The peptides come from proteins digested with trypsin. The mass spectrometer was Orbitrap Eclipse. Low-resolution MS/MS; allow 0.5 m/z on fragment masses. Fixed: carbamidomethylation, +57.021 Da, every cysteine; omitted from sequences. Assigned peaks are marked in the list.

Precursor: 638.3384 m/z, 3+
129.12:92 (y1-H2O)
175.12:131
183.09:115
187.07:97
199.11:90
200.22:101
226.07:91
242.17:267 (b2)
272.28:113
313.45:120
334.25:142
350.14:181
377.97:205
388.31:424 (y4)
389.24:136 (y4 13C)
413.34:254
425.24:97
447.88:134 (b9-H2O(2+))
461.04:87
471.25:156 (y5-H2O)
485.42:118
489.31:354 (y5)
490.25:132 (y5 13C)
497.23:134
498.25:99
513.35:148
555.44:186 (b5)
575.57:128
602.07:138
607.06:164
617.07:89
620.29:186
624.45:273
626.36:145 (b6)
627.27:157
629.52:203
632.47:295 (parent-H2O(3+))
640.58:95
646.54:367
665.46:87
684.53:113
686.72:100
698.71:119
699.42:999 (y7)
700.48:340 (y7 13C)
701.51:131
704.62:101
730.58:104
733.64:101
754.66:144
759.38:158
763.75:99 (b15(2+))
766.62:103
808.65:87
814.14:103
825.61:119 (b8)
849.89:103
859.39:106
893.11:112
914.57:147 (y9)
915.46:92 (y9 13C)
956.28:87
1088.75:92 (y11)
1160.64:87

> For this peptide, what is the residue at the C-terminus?
Lysine, symbol K.

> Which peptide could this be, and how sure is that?
#1 IQLEAAQASSSQPLTPSGK (prob. 0.99)

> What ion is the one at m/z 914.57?
m/z: 914.57 | Ion: y9 | Description: the last 9 residues (SQPLTPSGK), charge 1+

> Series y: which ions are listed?
y4, y5, y7, y9 and y11.

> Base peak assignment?
The ion y7 accounts for m/z 699.42: the last 7 residues (PLTPSGK), charge 1+.